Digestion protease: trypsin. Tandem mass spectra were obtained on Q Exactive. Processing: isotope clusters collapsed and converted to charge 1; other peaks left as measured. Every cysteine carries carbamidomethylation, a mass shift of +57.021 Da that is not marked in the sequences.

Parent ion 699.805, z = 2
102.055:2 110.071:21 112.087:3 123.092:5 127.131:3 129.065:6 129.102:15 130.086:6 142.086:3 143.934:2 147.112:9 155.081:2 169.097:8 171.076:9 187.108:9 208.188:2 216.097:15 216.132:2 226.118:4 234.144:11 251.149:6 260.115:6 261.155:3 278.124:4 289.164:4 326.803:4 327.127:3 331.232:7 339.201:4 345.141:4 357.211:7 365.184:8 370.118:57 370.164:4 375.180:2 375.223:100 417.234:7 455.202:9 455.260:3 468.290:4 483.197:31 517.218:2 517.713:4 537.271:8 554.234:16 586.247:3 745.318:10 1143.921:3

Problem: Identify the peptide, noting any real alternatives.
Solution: TNETAHAGHDMSK (confidence 0.99)

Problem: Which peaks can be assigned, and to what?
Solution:
mz,ion
147.11,y(1)
234.14,y(2)
365.18,y(3)
745.32,y(7)
216.10,b(2)
345.14,b(3)
517.22,b(5)
517.71,b(10)^2
129.10,y(1)-H2O
130.09,y(1)-NH3
216.13,y(2)-H2O
327.13,b(3)-H2O
102.06,Imm-E
110.07,Imm-H

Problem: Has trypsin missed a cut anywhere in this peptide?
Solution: It has none.

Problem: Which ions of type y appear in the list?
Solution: y1, y2, y3 and y7.